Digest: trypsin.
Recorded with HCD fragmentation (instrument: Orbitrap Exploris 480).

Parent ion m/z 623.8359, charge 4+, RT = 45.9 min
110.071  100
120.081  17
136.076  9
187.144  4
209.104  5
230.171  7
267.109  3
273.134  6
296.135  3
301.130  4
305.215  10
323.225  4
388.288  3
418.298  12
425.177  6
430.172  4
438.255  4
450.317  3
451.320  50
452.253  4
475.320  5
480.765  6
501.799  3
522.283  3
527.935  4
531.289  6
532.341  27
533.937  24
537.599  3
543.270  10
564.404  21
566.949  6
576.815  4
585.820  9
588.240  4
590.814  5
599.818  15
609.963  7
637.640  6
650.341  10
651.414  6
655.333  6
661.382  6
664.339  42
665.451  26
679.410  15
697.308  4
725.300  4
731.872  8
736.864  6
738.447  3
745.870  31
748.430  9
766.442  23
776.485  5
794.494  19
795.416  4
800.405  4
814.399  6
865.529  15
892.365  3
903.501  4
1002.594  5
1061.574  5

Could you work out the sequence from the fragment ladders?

Precursor record: m/z 623.8359 | charge 4+ | neutral mass 2491.314 Da.

Beginning at water plus a proton (19.018), read the y ions from the C-terminus:
y1 451.320: +432.302 = K(+304.21)
y2 564.404: +113.084 = L/I
y3 665.451: +101.047 = T
y4 794.494: +129.043 = E
y5 865.529: +71.035 = A
y6 1002.594: +137.065 = H
Subtracting the last y ion from MH+: 1489.73 = an unresolved gap

b series from the N-terminal end, starting value H+ (1.007):
b1 418.298: +417.291 = L/I with the terminal +304.21
b2 532.341: +114.043 = N
b3 679.410: +147.069 = F
b4 766.442: +87.032 = S
b5 903.501: +137.059 = H
b7 1061.574: +158.073 = a gap that fits A + S, or G + T (order open)

Across the two ladders, b 1061.574 to the complement of y 1002.594: 429.16 = an unresolved gap

Sequence with mass gaps: (tmtpro)-LNFSH[158.073 Da][429.16 Da]HAETLK(tmtpro). Each L may be isoleucine.

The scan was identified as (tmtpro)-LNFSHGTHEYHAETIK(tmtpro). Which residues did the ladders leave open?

Gap 158.073 -> GT (158.069)
Gap 429.16 -> HEY (429.165)
Whole peptide: calculated 2491.311 Da, measured 2491.314.

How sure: 99%
Peak assignments: {"451.320": "y1 +K(tmtpro)", "564.404": "y2 +I", "665.451": "y3 +T", "794.494": "y4 +E", "865.529": "y5 +A", "1002.594": "y6 +H", "501.799": "y6++", "795.416": "y11++", "418.298": "b1 +(tmtpro)-L", "532.341": "b2 +N", "679.410": "b3 +F", "766.442": "b4 +S", "903.501": "b5 +H", "452.253": "b5++", "480.765": "b6++ +G", "1061.574": "b7 +T", "531.289": "b7++", "599.818": "b8++ +H", "664.339": "b9++ +E", "745.870": "b10++ +Y", "814.399": "b11++ +H", "543.270": "b11+++", "566.949": "b12+++ +A", "609.963": "b13+++ +E", "776.485": "y4-H2O", "748.430": "b4-H2O", "522.283": "b7-H2O++", "590.814": "b8-H2O++", "655.333": "b9-H2O++", "736.864": "b10-H2O++", "651.414": "a3", "738.447": "a4", "209.104": "int(HA)", "267.109": "int(HE)", "273.134": "int(YH-CO)", "296.135": "int(HGT)", "301.130": "int(YH)", "425.177": "int(GTHE)", "430.172": "int(HEY)", "110.071": "immonium H", "120.081": "immonium F", "136.076": "immonium Y", "305.215": "whole tag"}